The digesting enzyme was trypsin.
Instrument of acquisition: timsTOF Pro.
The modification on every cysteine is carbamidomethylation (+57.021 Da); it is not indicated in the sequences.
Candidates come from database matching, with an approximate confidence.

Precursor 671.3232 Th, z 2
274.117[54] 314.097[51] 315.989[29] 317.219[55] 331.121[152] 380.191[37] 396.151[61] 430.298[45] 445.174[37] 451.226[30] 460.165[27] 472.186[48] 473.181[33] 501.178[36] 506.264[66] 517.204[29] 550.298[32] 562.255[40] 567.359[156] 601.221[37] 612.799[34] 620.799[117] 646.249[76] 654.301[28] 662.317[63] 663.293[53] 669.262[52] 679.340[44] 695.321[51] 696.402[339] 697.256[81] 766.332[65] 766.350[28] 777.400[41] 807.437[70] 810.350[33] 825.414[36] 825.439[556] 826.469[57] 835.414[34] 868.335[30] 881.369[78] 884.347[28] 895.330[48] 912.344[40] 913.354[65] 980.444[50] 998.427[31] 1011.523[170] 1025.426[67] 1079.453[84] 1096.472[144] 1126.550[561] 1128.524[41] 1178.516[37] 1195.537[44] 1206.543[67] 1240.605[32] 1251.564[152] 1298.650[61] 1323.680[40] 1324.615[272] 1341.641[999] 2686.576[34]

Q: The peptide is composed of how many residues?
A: 11 residues in total.

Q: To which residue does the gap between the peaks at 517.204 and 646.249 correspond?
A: A difference of 129.045 is observed; it matches glutamate (E), residue mass 129.043.

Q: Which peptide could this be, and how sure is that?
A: TNDWEEHLAVK [0.99]

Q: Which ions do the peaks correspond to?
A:
mz,ion
314.097,b3-17
317.219,y3
331.121,b3
380.191,internal-EHL
396.151,internal-EEH
430.298,y4
445.174,internal-WEE
451.226,internal-EHLA
506.264,y8^2
517.204,b4
567.359,y5
620.799,y10^2
646.249,b5
662.317,prec-18^2
696.402,y6
807.437,y7-18
825.439,y7
884.347,a7
895.330,b7-17
912.344,b7
1011.523,y8
1025.426,b8
1079.453,b9-17
1096.472,b9
1126.550,y9
1178.516,b10-17
1195.537,b10
1240.605,y10
1341.641,prec

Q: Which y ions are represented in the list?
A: y3, y4, y5, y6, y7, y8, y9 and y10.

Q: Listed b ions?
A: b3, b4, b5, b7, b8, b9 and b10.